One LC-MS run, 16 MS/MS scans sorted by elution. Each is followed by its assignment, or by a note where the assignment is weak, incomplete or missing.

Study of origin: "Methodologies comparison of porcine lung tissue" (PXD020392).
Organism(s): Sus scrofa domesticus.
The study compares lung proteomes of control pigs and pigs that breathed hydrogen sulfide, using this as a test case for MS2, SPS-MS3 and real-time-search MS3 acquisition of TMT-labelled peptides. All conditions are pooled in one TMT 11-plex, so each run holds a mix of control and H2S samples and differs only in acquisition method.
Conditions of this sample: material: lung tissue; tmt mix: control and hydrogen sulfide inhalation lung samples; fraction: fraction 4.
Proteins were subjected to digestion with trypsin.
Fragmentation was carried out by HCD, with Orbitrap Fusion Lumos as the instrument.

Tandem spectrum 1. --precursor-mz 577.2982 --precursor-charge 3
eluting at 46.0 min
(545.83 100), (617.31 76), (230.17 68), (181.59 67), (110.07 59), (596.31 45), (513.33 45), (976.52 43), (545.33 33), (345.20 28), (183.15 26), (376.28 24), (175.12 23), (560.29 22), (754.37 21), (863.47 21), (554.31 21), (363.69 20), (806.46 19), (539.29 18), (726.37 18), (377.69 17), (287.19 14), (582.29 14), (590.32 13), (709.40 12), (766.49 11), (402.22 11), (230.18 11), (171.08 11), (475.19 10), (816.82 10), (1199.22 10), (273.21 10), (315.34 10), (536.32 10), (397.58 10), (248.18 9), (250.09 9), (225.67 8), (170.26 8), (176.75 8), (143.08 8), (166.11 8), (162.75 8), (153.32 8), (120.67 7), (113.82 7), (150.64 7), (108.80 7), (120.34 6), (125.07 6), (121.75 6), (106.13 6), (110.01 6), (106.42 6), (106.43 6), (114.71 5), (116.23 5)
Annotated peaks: 175.12 [y1], 539.29 [y5], 596.31 [y6], 709.40 [y7], 806.46 [y8], 863.47 [y9], 976.52 [y10], 345.20 [b1], 402.22 [b2], 560.29 [b4], 617.31 [b5], 754.37 [b6], 377.69 [b6++], 726.37 [a6], 110.07 [Imm-H], 230.17 [whole tag]
Top candidate: (tmt)-DGASGHP(ox)GPIGPP(ox)GPR - 65% / something else - 35%

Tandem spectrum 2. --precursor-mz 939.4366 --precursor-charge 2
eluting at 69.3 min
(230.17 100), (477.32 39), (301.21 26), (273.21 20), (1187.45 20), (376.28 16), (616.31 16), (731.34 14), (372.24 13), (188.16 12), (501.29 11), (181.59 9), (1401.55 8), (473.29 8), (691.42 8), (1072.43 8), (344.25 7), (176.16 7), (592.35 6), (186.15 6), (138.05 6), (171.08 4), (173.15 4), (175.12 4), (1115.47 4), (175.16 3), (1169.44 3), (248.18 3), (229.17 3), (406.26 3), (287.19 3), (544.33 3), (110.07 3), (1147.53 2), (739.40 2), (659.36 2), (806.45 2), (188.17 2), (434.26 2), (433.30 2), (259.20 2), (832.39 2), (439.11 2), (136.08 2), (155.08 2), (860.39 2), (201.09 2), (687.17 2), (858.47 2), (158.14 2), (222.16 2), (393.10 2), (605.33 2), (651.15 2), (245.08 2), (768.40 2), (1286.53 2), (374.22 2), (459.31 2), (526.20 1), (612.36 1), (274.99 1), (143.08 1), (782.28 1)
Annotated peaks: 376.28 [y1], 477.32 [y2], 592.35 [y3], 691.42 [y4], 806.45 [y5], 1147.53 [y8], 301.21 [b1], 372.24 [b2], 501.29 [b3], 616.31 [b4], 731.34 [b5], 860.39 [b6], 1072.43 [b8], 1187.45 [b9], 1286.53 [b10], 1401.55 [b11], 459.31 [y2-H2O], 1169.44 [b9-H2O], 273.21 [a1], 344.25 [a2], 473.29 [a3], 832.39 [a6], 201.09 [internal AE], 245.08 [internal ED], 230.17 [whole tag]
Top candidate: (tmt)-AAEDDED(-h2o)DDVDTK(tmt) - 50% / (tmt)-AAEDDEDD(-h2o)DVDTK(tmt) - 40%
The peaks do not settle the modification site.

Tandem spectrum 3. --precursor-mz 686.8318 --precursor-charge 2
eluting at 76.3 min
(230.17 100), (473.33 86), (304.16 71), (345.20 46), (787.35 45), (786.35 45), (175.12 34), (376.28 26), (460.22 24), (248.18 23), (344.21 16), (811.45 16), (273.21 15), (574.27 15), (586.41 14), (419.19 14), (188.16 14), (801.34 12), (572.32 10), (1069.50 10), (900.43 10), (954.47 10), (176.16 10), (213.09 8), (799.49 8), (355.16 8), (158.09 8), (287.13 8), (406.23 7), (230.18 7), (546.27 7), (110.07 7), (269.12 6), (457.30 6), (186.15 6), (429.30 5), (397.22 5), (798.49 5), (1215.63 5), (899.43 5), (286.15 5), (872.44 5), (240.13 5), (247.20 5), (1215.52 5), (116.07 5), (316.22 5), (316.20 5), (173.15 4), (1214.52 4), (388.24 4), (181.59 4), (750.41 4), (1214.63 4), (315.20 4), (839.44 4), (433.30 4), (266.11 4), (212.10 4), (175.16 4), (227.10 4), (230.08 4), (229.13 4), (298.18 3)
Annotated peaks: 175.12 [y1], 304.16 [y2], 419.19 [y3], 801.34 [y7], 344.21 [b1], 457.30 [b2], 572.32 [b3], 839.44 [b6], 954.47 [b7], 1069.50 [b8], 158.09 [y1-NH3], 286.15 [y2-H2O], 287.13 [y2-NH3], 316.22 [a1], 429.30 [a2], 811.45 [a6], 230.17 [whole tag]
Top candidate: (tmt)-NLDD(-h2o)GIDDER - 70% / (tmt)-NLDDGID(-h2o)DER - 15% / something else - 15%
The peaks do not settle the modification site.

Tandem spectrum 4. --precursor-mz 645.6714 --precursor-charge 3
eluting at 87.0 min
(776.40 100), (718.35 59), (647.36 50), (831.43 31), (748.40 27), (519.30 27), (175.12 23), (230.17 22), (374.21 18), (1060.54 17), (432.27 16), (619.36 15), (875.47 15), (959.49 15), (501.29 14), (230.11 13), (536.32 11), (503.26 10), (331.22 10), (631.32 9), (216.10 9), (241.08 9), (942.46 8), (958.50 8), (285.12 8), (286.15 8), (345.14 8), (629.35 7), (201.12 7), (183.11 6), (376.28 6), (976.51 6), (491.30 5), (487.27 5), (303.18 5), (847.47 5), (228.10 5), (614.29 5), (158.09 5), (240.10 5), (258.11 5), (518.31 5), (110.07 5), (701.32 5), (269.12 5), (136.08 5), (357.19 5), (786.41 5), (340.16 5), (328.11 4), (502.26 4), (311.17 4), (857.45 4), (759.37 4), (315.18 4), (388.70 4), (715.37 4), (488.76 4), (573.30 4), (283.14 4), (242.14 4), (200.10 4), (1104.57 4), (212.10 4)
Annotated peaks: 175.12 [y1], 303.18 [y2], 374.21 [y3], 503.26 [y4], 631.32 [y5], 718.35 [y6], 831.43 [y7], 959.49 [y8], 1060.54 [y9], 331.22 [b1], 432.27 [b2], 519.30 [b3], 647.36 [b4], 776.40 [b5], 875.47 [b6], 976.51 [b7], 1104.57 [b8], 158.09 [y1-NH3], 286.15 [y2-NH3], 357.19 [y3-NH3], 614.29 [y5-NH3], 701.32 [y6-NH3], 942.46 [y8-NH3], 501.29 [b3-H2O], 629.35 [b4-H2O], 759.37 [b5-NH3], 857.45 [b6-H2O], 958.50 [b7-H2O], 491.30 [a3], 619.36 [a4], 748.40 [a5], 847.47 [a6], 183.11 [internal VT-H2O], 200.10 [internal AQ], 201.12 [internal VT], 212.10 [internal TQ-H2O], 216.10 [internal SQ], 230.11 [internal TQ], 240.10 [internal QE-H2O], 258.11 [internal QE], 345.14 [internal SQE], 230.17 [whole tag]
Top candidate: (tmt)-TTSQEVTQISQEAQR - 99%
Backbone bonds with an ion: 14 of 14

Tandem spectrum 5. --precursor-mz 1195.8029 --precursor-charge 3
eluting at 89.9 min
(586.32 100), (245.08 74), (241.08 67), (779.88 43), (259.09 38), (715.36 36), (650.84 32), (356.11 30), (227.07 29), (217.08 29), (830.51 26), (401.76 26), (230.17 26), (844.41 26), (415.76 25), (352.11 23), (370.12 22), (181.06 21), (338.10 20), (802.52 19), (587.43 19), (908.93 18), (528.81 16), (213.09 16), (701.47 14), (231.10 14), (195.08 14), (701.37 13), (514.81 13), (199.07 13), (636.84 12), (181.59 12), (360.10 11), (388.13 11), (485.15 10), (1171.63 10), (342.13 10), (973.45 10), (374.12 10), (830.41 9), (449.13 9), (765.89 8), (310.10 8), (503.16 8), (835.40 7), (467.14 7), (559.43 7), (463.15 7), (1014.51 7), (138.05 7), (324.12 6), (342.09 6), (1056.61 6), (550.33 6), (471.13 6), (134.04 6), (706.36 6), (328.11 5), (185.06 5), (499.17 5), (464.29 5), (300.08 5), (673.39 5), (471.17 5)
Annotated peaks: 134.04 [y1], 587.43 [b1], 701.47 [b2], 830.51 [b3], 415.76 [b3++], 464.29 [b4++], 1056.61 [b5], 528.81 [b5++], 1171.63 [b6], 586.32 [b6++], 650.84 [b7++], 715.36 [b8++], 779.88 [b9++], 844.41 [b10++], 908.93 [b11++], 973.45 [b12++], 245.08 [y2-H2O], 360.10 [y3-H2O], 706.36 [b8-H2O++], 835.40 [b10-H2O++], 559.43 [a1], 802.52 [a3], 231.10 [internal EE-CO], 241.08 [internal EE-H2O], 259.09 [internal EE], 324.12 [internal PED-H2O], 342.13 [internal PED], 356.11 [internal EDE-H2O], 370.12 [internal EEE-H2O], 374.12 [internal EDE], 388.13 [internal EEE], 471.17 [internal EPED], 503.16 [internal EDEE], 230.17 [whole tag]
Top candidate: (tmt)-K(tmt)NEPEDEEEEEEEEEDEDEEEEDED - 99%
Backbone bonds with an ion: 13 of 24

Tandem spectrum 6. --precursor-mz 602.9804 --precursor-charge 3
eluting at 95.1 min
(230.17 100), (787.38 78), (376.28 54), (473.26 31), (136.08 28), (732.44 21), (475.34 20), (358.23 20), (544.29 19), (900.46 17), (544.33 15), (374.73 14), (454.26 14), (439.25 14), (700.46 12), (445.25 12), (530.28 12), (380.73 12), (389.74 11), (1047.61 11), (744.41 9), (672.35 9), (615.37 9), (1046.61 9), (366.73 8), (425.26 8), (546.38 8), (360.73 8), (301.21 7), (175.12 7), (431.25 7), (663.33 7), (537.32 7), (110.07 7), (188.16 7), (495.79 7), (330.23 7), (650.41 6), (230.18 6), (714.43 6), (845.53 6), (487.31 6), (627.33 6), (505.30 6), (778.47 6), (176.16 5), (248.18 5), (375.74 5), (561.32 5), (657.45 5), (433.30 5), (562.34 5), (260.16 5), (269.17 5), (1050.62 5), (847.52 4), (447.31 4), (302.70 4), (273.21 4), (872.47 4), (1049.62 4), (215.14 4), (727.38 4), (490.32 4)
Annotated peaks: 376.28 [y1], 487.31 [y2], 544.33 [y3], 615.37 [y4], 744.41 [y5], 358.23 [b1], 473.26 [b2], 544.29 [b3], 672.35 [b4], 787.38 [b5], 900.46 [b6], 727.38 [y5-NH3], 330.23 [a1], 872.47 [a6], 136.08 [Imm-Y], 230.17 [whole tag]
Top candidate: (tmt)-QDAQDLYEAGE(-h2o)K(tmt) - 85% / something else - 15%
Backbone bonds with an ion: 11 of 11

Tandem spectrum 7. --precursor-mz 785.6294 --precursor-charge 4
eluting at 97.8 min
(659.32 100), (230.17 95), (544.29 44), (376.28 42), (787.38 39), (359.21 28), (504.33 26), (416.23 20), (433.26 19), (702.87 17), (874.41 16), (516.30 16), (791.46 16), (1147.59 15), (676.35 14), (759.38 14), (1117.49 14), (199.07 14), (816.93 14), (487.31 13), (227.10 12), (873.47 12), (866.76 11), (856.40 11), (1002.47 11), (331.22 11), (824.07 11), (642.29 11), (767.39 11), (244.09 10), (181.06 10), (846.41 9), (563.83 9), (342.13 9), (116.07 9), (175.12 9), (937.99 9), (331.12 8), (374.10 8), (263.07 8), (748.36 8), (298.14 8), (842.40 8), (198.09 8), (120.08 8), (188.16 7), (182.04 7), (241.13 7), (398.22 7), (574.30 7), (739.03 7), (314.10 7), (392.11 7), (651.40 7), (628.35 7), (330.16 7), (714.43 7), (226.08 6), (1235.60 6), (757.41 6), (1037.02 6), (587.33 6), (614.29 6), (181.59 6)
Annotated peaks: 376.28 [y1], 504.33 [y2], 651.40 [y3], 791.46 [y5], 1147.59 [y9], 574.30 [y9++], 702.87 [y11++], 767.39 [y12++], 816.93 [y13++], 873.47 [y14++], 937.99 [y15++], 487.31 [y2-NH3], 359.21 [y4-NH3++], 330.16 [internal VET], 374.10 [internal DM(ox)E-H2O], 392.11 [internal DM(ox)E], 120.08 [Imm-F], 230.17 [whole tag]
Top candidate: (tmt)-DGEDQTQDM(ox)ELVETRPSGDGT(-h2o)FQK(tmt) - 30% / something else - 70%

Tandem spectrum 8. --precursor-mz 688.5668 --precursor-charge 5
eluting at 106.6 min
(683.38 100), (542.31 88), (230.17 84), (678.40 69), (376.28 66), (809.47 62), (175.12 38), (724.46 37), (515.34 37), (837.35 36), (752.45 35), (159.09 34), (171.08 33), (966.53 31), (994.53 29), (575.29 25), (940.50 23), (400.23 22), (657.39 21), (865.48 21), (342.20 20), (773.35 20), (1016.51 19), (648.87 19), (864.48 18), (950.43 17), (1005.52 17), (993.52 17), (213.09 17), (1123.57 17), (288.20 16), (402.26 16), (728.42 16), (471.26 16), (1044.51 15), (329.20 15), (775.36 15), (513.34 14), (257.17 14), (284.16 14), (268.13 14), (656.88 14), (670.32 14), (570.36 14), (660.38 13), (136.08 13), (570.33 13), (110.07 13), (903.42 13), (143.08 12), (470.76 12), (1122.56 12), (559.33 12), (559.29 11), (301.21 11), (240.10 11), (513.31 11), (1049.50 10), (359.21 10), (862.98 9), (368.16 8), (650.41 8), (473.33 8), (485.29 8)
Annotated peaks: 175.12 [y1], 329.20 [y3], 400.23 [y4], 513.31 [y5], 570.33 [y6], 683.38 [y7], 342.20 [y7++], 966.53 [y10], 862.98 [y16++], 1005.52 [y19++], 485.29 [b3], 542.31 [b4], 752.45 [b6], 809.47 [b7], 724.46 [a6], 268.13 [internal GPP(ox)], 284.16 [internal P(ox)GL], 230.17 [whole tag]
Top candidate: (tmt)-GPTGPIGPP(ox)GPAGQP(ox)GDK(tmt)GESGAP(ox)GLP(ox)GIAGPR - 35% / something else - 65%

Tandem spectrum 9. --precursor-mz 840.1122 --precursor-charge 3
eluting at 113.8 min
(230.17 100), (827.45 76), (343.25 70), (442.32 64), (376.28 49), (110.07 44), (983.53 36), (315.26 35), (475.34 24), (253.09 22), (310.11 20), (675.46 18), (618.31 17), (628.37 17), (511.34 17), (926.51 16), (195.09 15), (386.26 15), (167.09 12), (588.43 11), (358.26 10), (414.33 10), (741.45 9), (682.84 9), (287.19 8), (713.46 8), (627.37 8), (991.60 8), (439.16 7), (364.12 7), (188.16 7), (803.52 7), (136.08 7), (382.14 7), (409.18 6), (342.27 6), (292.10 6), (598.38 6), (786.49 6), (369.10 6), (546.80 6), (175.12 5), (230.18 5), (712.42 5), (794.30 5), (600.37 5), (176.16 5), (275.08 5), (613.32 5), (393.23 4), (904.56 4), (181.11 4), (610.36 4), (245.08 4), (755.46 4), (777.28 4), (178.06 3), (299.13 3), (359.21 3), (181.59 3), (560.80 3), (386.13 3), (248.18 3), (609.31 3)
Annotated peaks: 376.28 [y1], 475.34 [y2], 588.43 [y3], 675.46 [y4], 803.52 [y5], 904.56 [y6], 991.60 [y7], 343.25 [b1], 442.32 [b2], 511.34 [b3], 598.38 [b4], 712.42 [b5], 827.45 [b6], 926.51 [b7], 983.53 [b8], 560.80 [b9++], 618.31 [b10++], 682.84 [b11++], 358.26 [y1-H2O], 786.49 [y5-NH3], 609.31 [b10-H2O++], 315.26 [a1], 414.33 [a2], 167.09 [internal GH-CO], 195.09 [internal GH], 245.08 [internal DE], 253.09 [internal HD], 310.11 [internal GHD], 364.12 [internal HDE-H2O], 382.14 [internal HDE], 386.13 [internal S(-h2o)SND], 409.18 [internal DVGH], 439.16 [internal GHDE], 110.07 [Imm-H], 136.08 [Imm-Y], 230.17 [whole tag]
Top candidate: (tmt)-IVS(-h2o)SNDVGHDEYSTQSLVK(tmt) - 80% / (tmt)-IVSS(-h2o)NDVGHDEYSTQSLVK(tmt) - 10% / something else - 10%
The peaks do not settle the modification site.

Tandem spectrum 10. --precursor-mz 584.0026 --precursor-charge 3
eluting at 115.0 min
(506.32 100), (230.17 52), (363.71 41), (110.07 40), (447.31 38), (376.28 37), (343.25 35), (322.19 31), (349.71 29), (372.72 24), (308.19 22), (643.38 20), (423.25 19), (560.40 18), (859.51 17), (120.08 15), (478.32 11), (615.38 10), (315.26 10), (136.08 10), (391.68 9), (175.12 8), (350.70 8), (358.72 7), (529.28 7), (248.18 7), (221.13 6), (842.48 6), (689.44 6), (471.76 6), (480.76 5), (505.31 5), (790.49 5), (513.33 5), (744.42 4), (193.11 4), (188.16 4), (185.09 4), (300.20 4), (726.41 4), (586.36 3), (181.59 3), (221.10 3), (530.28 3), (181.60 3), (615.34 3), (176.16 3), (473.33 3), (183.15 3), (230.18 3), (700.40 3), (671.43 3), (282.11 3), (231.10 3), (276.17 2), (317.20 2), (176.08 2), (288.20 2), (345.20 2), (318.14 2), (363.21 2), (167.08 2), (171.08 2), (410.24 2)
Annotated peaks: 376.28 [y1], 447.31 [y2], 560.40 [y3], 689.44 [y4], 790.49 [y5], 859.51 [y6], 343.25 [b1], 506.32 [b2], 643.38 [b3], 322.19 [b3++], 744.42 [b4], 372.72 [b4++], 480.76 [b6++], 671.43 [y4-H2O], 842.48 [y6-NH3], 726.41 [b4-H2O], 363.71 [b4-H2O++], 471.76 [b6-H2O++], 315.26 [a1], 478.32 [a2], 615.38 [a3], 171.08 [internal S(-h2o)T], 231.10 [internal TE], 318.14 [internal TFS(-h2o)], 110.07 [Imm-H], 120.08 [Imm-F], 136.08 [Imm-Y], 230.17 [whole tag]
Top candidate: (tmt)-LYHTFS(-h2o)TEIAK(tmt) - 90%
Backbone bonds with an ion: 10 of 10

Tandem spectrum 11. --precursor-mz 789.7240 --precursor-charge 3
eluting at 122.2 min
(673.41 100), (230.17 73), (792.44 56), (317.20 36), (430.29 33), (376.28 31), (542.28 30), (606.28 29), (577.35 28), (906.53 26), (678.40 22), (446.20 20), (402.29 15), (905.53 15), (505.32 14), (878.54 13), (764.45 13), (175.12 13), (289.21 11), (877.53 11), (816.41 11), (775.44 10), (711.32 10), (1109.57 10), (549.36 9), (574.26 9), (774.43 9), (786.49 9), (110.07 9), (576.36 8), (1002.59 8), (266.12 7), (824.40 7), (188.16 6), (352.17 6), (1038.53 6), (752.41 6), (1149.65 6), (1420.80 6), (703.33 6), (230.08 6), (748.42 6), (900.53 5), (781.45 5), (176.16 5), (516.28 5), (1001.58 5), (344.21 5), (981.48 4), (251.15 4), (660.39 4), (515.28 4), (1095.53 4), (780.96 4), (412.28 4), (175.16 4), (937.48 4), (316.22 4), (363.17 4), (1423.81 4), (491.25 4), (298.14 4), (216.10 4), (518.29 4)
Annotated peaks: 175.12 [y1], 446.20 [y4], 574.26 [y5], 711.32 [y6], 824.40 [y7], 937.48 [y8], 1038.53 [y9], 1109.57 [y10], 344.21 [b1], 491.25 [b2], 606.28 [b3], 703.33 [b4], 816.41 [b5], 542.28 [b3-CH4SO], 752.41 [b5-CH4SO], 981.48 [b7-CH4SO], 1095.53 [b8-CH4SO], 316.22 [a1], 110.07 [Imm-H], 230.17 [whole tag]
Top candidate: (tmt)-NM(ox)DPLNDNVATLLHQS(-h2o)SDR - 35% / (tmt)-NM(ox)DPLNDNVATLLHQSS(-h2o)DR - 35% / (tmt)-NM(ox)DPLNDNVATLLHQSSD(-h2o)R - 20%
The peaks do not settle the modification site.

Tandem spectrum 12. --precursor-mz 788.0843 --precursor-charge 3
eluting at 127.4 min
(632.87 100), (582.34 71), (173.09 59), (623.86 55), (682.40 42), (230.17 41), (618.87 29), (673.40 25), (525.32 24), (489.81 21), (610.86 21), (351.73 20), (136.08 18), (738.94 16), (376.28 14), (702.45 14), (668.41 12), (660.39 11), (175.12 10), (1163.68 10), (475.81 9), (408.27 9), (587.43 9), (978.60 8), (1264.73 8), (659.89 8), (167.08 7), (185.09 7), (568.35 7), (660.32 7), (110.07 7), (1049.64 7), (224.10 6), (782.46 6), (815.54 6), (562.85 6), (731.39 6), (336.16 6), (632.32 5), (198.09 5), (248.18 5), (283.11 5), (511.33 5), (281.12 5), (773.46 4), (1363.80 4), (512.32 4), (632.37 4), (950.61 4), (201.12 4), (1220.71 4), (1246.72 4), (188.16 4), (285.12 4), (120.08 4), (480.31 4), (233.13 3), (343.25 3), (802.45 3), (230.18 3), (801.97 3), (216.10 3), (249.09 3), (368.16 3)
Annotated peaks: 173.09 [y2], 336.16 [y3], 587.43 [b1], 702.45 [b2], 351.73 [b2++], 815.54 [b3], 408.27 [b3++], 978.60 [b4], 489.81 [b4++], 1049.64 [b5], 525.32 [b5++], 1163.68 [b6], 582.34 [b6++], 1264.73 [b7], 632.87 [b7++], 1363.80 [b8], 682.40 [b8++], 738.94 [b9++], 782.46 [b10++], 1246.72 [b7-H2O], 623.86 [b7-H2O++], 673.40 [b8-H2O++], 773.46 [b10-H2O++], 801.97 [b11-H2O++], 802.45 [b11-NH3++], 950.61 [a4], 198.09 [internal NT-H2O], 201.12 [internal TV], 216.10 [internal NT], 249.09 [internal TM(ox)], 136.08 [Imm-Y], 230.17 [whole tag]
Top candidate: (tmt)-K(tmt)DLYANTVLSGGTTM(ox)YPG - 99%
Backbone bonds with an ion: 12 of 17

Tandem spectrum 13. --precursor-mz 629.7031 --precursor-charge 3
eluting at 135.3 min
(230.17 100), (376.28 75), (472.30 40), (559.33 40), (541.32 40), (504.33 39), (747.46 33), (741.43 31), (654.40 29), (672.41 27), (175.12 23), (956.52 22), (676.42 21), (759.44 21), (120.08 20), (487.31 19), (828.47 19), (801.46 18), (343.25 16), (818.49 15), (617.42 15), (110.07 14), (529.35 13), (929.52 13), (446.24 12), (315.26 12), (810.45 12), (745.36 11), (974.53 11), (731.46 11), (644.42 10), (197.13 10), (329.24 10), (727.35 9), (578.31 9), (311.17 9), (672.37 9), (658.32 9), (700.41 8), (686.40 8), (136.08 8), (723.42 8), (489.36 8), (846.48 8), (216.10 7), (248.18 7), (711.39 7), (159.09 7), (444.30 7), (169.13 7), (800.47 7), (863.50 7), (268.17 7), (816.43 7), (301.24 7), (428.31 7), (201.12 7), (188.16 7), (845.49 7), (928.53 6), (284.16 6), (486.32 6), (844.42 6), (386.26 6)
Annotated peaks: no ion series assigned
Top candidate: unassigned

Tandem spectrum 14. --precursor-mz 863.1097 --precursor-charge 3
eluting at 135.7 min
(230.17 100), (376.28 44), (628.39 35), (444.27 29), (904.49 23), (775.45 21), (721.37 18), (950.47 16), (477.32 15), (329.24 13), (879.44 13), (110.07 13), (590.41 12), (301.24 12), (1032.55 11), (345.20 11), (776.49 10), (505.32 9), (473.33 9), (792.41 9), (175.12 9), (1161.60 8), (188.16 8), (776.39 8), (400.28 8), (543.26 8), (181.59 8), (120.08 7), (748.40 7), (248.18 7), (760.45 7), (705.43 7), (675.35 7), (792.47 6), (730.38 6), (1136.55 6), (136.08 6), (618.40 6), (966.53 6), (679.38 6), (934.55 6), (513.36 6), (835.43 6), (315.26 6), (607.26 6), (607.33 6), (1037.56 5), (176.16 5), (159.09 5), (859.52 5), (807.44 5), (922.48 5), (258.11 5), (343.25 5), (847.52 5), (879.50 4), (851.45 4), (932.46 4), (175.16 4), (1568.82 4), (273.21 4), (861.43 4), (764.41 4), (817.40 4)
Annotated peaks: 376.28 [y1], 679.38 [y4], 807.44 [y5], 345.20 [b1], 607.26 [b3], 817.40 [b5], 543.26 [b3-CH4SO], 110.07 [Imm-H], 230.17 [whole tag]
Top candidate: (tmt)-N(deam)M(ox)DPLNDNVASLLHQSTDK(tmt) - 65% / something else - 35%

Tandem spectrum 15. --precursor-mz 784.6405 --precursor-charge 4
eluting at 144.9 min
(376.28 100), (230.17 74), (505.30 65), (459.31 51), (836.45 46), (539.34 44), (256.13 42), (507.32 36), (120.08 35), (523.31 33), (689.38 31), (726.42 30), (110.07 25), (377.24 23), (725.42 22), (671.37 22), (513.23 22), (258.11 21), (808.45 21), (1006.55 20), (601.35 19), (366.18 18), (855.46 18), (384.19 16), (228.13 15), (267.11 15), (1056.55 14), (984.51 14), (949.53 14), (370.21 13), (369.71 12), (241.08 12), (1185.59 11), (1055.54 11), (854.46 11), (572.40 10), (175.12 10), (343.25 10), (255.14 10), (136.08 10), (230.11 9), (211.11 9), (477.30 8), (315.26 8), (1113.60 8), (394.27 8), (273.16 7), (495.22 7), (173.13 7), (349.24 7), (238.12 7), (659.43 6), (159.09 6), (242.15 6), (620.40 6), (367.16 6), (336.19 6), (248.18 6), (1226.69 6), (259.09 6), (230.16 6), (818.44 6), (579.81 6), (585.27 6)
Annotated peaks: 376.28 [y1], 507.32 [y2], 620.40 [y3], 377.24 [b1], 505.30 [b2], 689.38 [b4], 836.45 [b5], 949.53 [b6], 1006.55 [b7], 671.37 [b4-H2O], 818.44 [b5-H2O], 349.24 [a1], 477.30 [a2], 808.45 [a5], 110.07 [Imm-H], 120.08 [Imm-F], 230.17 [whole tag]
Top candidate: (tmt)-FQPSFLGM(ox)ESC(cam)GIHETTFNSIMK(tmt) - 85% / something else - 15%
Backbone bonds with an ion: 9 of 22

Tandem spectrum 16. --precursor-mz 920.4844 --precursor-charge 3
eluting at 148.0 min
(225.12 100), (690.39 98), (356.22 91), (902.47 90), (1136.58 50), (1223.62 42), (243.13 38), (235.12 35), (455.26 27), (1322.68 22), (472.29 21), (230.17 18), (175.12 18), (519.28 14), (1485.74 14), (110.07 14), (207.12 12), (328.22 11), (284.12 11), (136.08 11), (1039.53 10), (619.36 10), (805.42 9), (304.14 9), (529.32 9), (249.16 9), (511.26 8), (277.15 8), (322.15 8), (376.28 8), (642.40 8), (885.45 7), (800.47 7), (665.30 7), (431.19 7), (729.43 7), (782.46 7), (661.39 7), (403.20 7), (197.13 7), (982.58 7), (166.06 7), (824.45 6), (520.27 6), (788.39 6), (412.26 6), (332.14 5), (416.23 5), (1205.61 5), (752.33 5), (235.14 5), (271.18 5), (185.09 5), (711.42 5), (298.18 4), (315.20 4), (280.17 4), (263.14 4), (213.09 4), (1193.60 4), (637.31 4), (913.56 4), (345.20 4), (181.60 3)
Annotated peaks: no ion series assigned
Top candidate: unknown